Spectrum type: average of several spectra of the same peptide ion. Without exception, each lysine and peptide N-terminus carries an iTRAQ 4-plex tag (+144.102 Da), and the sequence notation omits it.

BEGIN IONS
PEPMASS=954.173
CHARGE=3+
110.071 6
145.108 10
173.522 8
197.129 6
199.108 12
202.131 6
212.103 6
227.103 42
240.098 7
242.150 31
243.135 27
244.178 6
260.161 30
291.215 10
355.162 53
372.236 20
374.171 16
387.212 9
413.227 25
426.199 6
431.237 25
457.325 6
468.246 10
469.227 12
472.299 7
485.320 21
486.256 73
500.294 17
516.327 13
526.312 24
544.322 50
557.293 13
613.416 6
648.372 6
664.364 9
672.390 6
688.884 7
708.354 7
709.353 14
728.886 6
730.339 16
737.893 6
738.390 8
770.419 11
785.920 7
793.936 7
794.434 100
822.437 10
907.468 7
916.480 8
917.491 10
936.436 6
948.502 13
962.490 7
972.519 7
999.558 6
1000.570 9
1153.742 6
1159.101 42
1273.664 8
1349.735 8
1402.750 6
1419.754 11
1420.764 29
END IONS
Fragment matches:
* 648.372 = y4
* 962.490 = y7 +ANE
* 688.884 = y10²⁺ +AAK
* 794.434 = y12²⁺ +PN
* 972.519 = y15²⁺ +IQD
* 1159.101 = y18²⁺ +PEF
* 202.131 = b1 +G
* 431.237 = b3 +QT
* 544.322 = b4 +L
* 770.419 = b6 +PE
* 917.491 = b7 +F
* 1273.664 = b10 +IQD
* 243.135 = y2-H2O
* 785.920 = y12-NH3²⁺
* 907.468 = y14-NH3²⁺
* 413.227 = b3-H2O
* 526.312 = b4-H2O
* 516.327 = a4
* 948.502 = parent-NH3³⁺
* 374.171 = internal PEF
* 730.339 = internal PEFIQD
* 145.108 = whole tag
Shortlist:
1. GQTLPEFIQDPNAAKANEKDEL (prob. 0.90)
Modified residues: only the fixed ones
Order not shown by the fragments: Q2-T3, P5-E6, I8-D10, P11-N12, A13-K15, A16-E18, K19-L22

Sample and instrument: Organism: Plasmodium falciparum. Frag. method: HCD.